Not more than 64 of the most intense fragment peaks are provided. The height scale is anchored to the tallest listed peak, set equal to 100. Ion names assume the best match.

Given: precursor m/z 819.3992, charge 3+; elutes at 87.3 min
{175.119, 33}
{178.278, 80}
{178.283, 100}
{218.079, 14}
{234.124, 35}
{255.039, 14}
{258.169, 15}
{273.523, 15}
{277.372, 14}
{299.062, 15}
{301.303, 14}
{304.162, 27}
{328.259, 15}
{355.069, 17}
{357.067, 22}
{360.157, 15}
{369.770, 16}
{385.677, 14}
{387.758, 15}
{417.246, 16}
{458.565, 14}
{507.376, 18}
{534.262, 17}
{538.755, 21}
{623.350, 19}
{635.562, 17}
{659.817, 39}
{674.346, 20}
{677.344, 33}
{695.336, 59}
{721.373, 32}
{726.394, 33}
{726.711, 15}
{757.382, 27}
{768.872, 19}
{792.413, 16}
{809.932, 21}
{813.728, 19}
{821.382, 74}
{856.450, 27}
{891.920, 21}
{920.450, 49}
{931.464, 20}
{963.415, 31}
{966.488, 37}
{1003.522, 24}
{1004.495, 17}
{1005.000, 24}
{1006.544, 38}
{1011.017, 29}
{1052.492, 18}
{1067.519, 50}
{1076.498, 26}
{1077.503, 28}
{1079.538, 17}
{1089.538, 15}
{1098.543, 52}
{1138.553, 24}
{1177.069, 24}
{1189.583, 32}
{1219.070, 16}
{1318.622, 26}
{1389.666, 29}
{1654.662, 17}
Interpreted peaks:
- y1, 175.119
- y2, 304.162
- y3, 417.246
- y8²⁺, 534.262
- b9²⁺, 538.755
- b11²⁺, 659.817
- y5, 674.346
- b12²⁺, 695.336
- y6-CH4SO, 757.382
- b13²⁺, 768.872
- prec-NH3³⁺, 813.728
- y6, 821.382
- y7-CH4SO, 856.450
- b15²⁺, 891.920
- y7, 920.450
- b8, 963.415
- y8-CH4SO, 1003.522
- y8, 1067.519
- b9, 1076.498
- b9+i, 1077.503
- y9, 1138.553
- b10, 1189.583
- b11, 1318.622
- b12, 1389.666
Assignment: YNDIREGDILEAFVM[Oxidation]QEIER
Match probability: 98%
Mods: oxidation on M15
Elemental formula: C106H166N28O37S
Monoisotopic mass: 2455.1689 Da
Error: +2.8 ppm
Explained intensity: 43%
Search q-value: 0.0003
From protein: Translation initiation factor IF-2 (infB, P17889)
Observed mass: 2455.176 Da
Order not shown by the fragments: Y1-D8, Q16-E17

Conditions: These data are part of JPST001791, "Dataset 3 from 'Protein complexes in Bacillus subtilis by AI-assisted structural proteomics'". The specimen is from Bacillus subtilis subsp. subtilis str. 168. Sample conditions: strain: 168; material: cells, soluble proteome; treatment: in-cell crosslinking with DSSO; extract: crosslinked peptides enriched by cation exchange and size exclusion chromatography. The peptides result from digestion with trypsin. The data come from Orbitrap Fusion Lumos.